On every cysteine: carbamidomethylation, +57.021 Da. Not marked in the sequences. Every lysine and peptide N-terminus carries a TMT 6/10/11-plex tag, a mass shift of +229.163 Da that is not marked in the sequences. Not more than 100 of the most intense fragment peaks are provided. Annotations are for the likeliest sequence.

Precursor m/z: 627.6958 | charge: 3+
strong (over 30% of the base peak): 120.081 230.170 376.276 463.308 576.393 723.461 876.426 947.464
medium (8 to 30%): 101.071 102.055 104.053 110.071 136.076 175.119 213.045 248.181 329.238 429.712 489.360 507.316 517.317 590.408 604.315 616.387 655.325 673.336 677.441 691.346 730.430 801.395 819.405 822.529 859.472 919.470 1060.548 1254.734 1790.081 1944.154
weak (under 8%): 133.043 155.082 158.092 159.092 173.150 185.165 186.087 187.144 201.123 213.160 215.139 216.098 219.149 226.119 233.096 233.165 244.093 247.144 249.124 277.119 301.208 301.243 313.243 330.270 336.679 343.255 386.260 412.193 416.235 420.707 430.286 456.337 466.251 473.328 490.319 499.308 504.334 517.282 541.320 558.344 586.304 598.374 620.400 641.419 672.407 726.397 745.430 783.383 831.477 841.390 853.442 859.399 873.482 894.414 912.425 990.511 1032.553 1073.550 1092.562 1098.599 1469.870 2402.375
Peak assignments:
376.276,y1 +K
489.360,y2 +L
590.408,y3 +T
677.441,y4 +S
726.397,y11++
430.286,b2 +SL
517.317,b3 +S
616.387,b4 +V
730.430,b5 +N
859.472,b6 +E
990.511,b7 +M
499.308,b3-H2O
598.374,b4-H2O
1073.550,b8-H2O
831.477,a6
102.055,imm. E
104.053,imm. M
230.170,cleaved tag
Match: SLSVNEMTLSTLK
How sure: 0.99
Calculated monoisotopic mass: 1880.0694 Da; Precursor error: -2.1 ppm; Bond coverage: 10 of 12; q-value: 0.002; Protein's organism: Homo sapiens; Stretches of unproven order: S1-L2, T8-L9

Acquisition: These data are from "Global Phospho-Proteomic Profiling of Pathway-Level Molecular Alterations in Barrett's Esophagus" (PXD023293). The sample analysed here came from Homo sapiens. Experimental condition: material: esophageal biopsy; multiplexed: Barrett's esophagus, paired adjacent normal and non-Barrett's control biopsies. The peptides result from digestion with trypsin. The measurements were made on Q Exactive HF-X. Note that fragments of known charge are reported as if singly charged.